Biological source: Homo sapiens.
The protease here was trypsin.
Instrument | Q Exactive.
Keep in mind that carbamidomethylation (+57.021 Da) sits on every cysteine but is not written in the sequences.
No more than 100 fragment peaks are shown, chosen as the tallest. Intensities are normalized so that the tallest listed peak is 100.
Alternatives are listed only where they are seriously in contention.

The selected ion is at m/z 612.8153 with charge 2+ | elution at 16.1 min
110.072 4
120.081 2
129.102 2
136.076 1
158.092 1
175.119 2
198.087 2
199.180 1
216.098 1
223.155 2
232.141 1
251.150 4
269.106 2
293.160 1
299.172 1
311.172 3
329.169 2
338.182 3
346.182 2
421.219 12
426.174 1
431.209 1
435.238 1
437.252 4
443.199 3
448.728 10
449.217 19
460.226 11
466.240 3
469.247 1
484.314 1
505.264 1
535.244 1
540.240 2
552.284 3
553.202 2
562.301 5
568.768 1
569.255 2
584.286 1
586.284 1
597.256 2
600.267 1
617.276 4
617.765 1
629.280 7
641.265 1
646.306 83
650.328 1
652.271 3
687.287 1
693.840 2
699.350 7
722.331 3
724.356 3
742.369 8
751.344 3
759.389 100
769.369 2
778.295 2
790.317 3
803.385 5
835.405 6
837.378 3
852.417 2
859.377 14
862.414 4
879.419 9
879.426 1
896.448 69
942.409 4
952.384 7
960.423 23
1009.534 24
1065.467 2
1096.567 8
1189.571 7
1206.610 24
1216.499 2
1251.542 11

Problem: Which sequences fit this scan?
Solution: QSLHLWNNGR, probability 99%

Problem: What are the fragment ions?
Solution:
- y6, 759.39
- y5, 646.31
- y7, 896.45
- y8, 1009.53
- b4-NH3, 449.22
- y4, 460.23
- y7++, 448.73
- y7-NH3, 879.42
- y6-NH3, 742.37
- y9, 1096.57
- y5-NH3, 629.28
- b5-NH3, 562.30
- b7-NH3, 862.41
- immonium H, 110.07
- LH internal, 251.15
- b4, 466.24
- y4-NH3, 443.20
- b3-H2O, 311.17
- SLH internal, 338.18
- b2-H2O, 198.09
- LH-CO internal, 223.16
- y1, 175.12
- y3, 346.18
- b2, 216.10
- y1-NH3, 158.09
- y2, 232.14

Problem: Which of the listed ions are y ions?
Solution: y1, y2, y3, y4, y5, y6, y7, y8 and y9.